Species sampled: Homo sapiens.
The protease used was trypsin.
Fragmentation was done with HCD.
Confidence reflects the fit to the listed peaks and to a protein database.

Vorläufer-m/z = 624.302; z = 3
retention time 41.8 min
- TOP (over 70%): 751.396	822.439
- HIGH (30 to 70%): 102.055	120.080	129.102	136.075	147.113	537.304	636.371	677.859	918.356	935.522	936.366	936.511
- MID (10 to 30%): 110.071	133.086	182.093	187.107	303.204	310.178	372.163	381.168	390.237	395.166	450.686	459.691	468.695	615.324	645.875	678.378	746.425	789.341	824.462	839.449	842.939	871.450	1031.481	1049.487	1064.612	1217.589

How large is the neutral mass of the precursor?
From (m/z − 1.00728) × 3 we get 1869.884 Da.

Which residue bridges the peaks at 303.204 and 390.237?
Gap 87.033: serine (S), residue mass 87.032.

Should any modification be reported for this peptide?
Yep: oxidation on M6.

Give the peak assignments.
147.11,y1 +K
303.20,y3 +GV
390.24,y4 +S
537.30,y5 +F
636.37,y6 +V
751.40,y7 +D
822.44,y8 +A
935.52,y9 +L
936.37,b8
468.70,b8 2+
129.10,y1-H2O
187.11,y4-NH3 2+
310.18,y6-NH3 2+
395.17,b7-H2O 2+
918.36,b8-H2O
459.69,b8-H2O 2+
102.06,a1
120.08,F immonium

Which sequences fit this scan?
EGSERM[Oxidation]TELADVFSGVK
Est. probability: 0.99

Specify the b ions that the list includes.
b8.

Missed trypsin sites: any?
1, namely after R5.